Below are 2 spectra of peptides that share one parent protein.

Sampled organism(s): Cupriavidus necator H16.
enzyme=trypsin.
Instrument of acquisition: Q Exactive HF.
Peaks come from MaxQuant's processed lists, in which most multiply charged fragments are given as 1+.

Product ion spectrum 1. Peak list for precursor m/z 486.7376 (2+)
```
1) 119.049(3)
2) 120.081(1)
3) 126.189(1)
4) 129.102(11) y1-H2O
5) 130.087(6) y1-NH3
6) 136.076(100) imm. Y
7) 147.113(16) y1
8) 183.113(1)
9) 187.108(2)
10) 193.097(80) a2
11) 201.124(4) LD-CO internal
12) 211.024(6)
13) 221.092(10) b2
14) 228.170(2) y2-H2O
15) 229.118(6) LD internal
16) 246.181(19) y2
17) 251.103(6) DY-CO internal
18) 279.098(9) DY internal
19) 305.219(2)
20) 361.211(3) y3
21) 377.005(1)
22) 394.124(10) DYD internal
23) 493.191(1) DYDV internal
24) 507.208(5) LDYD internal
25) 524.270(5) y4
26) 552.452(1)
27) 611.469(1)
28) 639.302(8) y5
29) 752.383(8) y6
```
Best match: GYLDYDVK (firm, 99%)

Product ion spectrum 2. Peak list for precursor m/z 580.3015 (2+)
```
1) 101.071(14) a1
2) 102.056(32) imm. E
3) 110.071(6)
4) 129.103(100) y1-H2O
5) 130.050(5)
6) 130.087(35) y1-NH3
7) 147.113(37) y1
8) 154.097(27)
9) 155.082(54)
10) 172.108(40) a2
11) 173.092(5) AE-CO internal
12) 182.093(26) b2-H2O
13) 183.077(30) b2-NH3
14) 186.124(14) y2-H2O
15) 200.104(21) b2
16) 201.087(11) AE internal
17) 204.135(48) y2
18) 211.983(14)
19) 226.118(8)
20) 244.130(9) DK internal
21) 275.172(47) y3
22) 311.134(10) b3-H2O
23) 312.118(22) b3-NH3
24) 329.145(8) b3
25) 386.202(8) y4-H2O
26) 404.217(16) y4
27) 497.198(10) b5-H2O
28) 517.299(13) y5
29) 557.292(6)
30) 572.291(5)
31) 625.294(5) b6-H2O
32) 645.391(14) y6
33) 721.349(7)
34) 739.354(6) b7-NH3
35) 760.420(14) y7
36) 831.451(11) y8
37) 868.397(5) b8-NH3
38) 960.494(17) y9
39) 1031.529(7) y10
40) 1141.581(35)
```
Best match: QAEADKLEAGK (firm, 99%)

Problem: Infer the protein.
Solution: Peptide chain release factor 2 (prfB, A0AAE5ZBJ8).

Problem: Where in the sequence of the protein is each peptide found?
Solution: GYLDYDVK (25-32), QAEADKLEAGK (306-316).

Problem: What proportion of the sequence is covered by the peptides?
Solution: Coverage: 19 of 367 residues, 5%.